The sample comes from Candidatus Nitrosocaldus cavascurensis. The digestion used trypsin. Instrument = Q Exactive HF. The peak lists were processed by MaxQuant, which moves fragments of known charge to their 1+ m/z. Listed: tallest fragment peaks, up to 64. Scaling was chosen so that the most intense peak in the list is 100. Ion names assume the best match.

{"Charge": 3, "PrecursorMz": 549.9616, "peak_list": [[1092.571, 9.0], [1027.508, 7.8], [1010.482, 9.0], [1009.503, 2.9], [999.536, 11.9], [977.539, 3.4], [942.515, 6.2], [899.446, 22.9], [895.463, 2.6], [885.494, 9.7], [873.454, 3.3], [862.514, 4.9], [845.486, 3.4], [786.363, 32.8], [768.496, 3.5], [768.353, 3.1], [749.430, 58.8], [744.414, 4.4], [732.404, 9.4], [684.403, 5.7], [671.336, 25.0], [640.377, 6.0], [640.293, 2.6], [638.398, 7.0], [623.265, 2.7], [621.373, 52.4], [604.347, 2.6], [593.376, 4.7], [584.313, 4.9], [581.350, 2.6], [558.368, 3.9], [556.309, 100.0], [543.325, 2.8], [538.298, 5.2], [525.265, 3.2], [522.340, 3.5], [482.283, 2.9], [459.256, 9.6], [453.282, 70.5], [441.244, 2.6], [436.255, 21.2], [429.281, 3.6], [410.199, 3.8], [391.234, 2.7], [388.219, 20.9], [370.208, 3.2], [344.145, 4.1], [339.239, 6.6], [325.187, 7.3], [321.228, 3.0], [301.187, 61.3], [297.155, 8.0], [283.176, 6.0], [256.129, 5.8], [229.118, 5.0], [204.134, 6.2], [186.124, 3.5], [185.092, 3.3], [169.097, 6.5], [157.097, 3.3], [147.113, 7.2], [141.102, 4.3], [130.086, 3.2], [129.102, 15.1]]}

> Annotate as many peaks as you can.
147.113 [y(1) +K]; 204.134 [y(2) +G]; 301.187 [y(3) +P]; 388.219 [y(4) +S]; 459.256 [y(5) +A]; 556.309 [y(6) +P]; 671.336 [y(7) +D]; 786.363 [y(8) +D]; 899.446 [y(9) +L]; 1027.508 [y(10) +Q]; 339.239 [b(3) +KPI]; 453.282 [b(4) +N]; 621.373 [b(6) +PA]; 749.430 [b(7) +Q]; 862.514 [b(8) +L]; 977.539 [b(9) +D]; 1092.571 [b(10) +D]; 129.102 [y(1)-H2O]; 130.086 [y(1)-NH3]; 186.124 [y(2)-H2O]; 283.176 [y(3)-H2O]; 370.208 [y(4)-H2O]; 441.244 [y(5)-H2O]; 538.298 [y(6)-H2O]; 768.353 [y(8)-H2O]; 1009.503 [y(10)-H2O]; 1010.482 [y(10)-NH3]; 321.228 [b(3)-H2O]; 436.255 [b(4)-NH3]; 604.347 [b(6)-NH3]; 732.404 [b(7)-NH3]; 845.486 [b(8)-NH3]; 593.376 [a(6)]; 141.102 [internal PA-CO]; 157.097 [internal SP-CO]; 169.097 [internal PA]; 185.092 [internal SP]; 229.118 [internal LD]; 256.129 [internal PAS]; 297.155 [internal PAQ]; 325.187 [internal PIN]; 344.145 [internal LDD]; 525.265 [internal PAQLD]; 640.293 [internal PAQLDD]

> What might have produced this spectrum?
1. KPINPAQLDDPASPGK: confident, 99%

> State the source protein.
YNCE-like beta-propeller domain-containing protein (NCAV_0415, A0A2K5APS5), residues 494 to 509.

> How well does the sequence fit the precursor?
The calculated m/z is 549.9615, so the error is +0.1 ppm.